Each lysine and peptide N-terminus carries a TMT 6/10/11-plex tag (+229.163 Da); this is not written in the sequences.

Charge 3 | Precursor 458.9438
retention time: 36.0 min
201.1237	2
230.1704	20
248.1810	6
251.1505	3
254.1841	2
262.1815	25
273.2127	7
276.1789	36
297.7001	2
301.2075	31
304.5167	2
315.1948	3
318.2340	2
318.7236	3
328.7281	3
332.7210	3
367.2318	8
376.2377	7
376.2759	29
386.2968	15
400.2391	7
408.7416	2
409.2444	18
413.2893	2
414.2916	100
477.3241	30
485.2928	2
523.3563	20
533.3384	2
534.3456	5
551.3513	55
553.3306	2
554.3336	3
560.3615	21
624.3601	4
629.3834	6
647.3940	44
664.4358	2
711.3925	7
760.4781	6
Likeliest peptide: ALHLSM[Oxidation]TK
How sure: firm
Next best: none close
Modified residues: oxidation on M6; Theoretical neutral mass: 1373.8107 Da; Precursor error: -0.8 ppm; Explained intensity: 83%; Observed mass: 1373.810 Da
Identified fragments: 201.1237: int LS, 230.1704: cleaved tag, 251.1505: int LH, 273.2127: a1, 276.1789: b3^2, 301.2075: b1, 332.7210: b4^2, 367.2318: b5-H2O^2, 376.2377: b5^2, 376.2759: y1, 386.2968: a2, 414.2916: b2, 477.3241: y2, 523.3563: a3, 533.3384: b3-H2O, 551.3513: b3, 560.3615: y3-CH4SO, 624.3601: y3, 647.3940: y4-CH4SO, 664.4358: b4, 711.3925: y4, 760.4781: y5-CH4SO

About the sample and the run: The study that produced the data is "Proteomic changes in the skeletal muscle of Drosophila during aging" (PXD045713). The sample was taken from Drosophila melanogaster. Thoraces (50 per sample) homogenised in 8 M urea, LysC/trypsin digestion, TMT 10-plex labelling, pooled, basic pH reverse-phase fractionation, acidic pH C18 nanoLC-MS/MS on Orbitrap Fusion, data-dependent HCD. Sample details: run type: fraction series; strain: w1118; material: thorax (skeletal muscle), male; mixed conditions: age 1 week and 8 weeks; fraction: 11. The protease used was trypsin. The measurements used Orbitrap Fusion as the mass spectrometer and HCD for fragmentation.